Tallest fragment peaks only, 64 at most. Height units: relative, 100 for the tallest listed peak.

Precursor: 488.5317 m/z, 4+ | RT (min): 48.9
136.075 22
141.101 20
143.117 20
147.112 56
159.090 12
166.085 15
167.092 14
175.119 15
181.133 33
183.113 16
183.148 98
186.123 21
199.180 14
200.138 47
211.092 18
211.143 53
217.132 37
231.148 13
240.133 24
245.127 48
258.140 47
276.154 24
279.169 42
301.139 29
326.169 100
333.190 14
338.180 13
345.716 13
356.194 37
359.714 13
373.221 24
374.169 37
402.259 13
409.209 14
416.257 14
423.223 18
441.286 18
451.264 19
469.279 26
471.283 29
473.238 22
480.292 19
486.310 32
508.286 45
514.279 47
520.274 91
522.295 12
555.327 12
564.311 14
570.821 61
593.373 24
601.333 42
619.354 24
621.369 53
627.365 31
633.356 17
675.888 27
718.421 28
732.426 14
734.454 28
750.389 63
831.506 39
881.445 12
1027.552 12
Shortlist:
  KFPLDPLITH[+57.0215]VLPFEK, probability 75%
Neutral mass: 1950.098 Da
Marked peaks: y1 (147.11); y2 (276.15); int PLD (326.17); b3-NH3 (356.19); b3 (373.22); int PFE (374.17); y3 (423.22); b4-NH3 (469.28); int FPLD (473.24); b4 (486.31); int ITH[+57.0215]V (508.29); y8^2+ (514.28); y4 (520.27); y9^2+ (570.82); b5 (601.33); int PLITH[+57.0215] (619.35); y10^2+ (627.37); y5 (633.36); y11^2+ (675.89); int PLITH[+57.0215]V (718.42); y6 (732.43); y8 (1027.55)

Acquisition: Protease used: trypsin. Acquired with HCD fragmentation.